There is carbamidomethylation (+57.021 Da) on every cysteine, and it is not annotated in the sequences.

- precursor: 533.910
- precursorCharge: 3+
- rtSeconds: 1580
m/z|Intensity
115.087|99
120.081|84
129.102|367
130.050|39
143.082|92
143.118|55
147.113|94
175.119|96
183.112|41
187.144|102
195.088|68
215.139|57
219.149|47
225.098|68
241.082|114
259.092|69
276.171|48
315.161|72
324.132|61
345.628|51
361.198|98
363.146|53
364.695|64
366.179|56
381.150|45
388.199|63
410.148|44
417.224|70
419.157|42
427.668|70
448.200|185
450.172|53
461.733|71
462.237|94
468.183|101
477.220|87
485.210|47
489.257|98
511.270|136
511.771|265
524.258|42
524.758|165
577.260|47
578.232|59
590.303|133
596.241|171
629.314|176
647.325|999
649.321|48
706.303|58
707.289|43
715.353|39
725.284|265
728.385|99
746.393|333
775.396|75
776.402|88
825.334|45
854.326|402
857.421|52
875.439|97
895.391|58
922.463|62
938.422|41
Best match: GHEGSQEEVGTQWR (99%)
Modified residues: none
Molecular formula: C66H98N22O25
Theoretical neutral mass: 1598.7073 Da
Matched intensity: 55%
Cleavages seen: 12 of 13
Observed mass: 1598.708 Da
Order not shown by the fragments: G1-H2
Fragment matches:
* 175.12 = y1
* 195.09 = b2
* 241.08 = internal EE-H2O
* 259.09 = internal EE
* 315.16 = y5-H2O(2+)
* 324.13 = b3
* 361.20 = y2
* 363.15 = b7(2+)
* 364.70 = y6-H2O(2+)
* 381.15 = b4
* 419.16 = b8-NH3(2+)
* 427.67 = b8(2+)
* 450.17 = b5-H2O
* 468.18 = b5
* 489.26 = y3
* 578.23 = b6-H2O
* 590.30 = y4
* 596.24 = b6
* 629.31 = y5-H2O
* 647.33 = y5
* 725.28 = b7
* 728.39 = y6-H2O
* 746.39 = y6
* 854.33 = b8
* 857.42 = y7-H2O
* 875.44 = y7

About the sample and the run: The origin of the sample is Homo sapiens. Sample conditions: strain: U2OS; treatment: untreated; time: 0 h; extract: His10-SUMO-2 conjugate purification (denaturing). The experiment used HCD for fragmentation.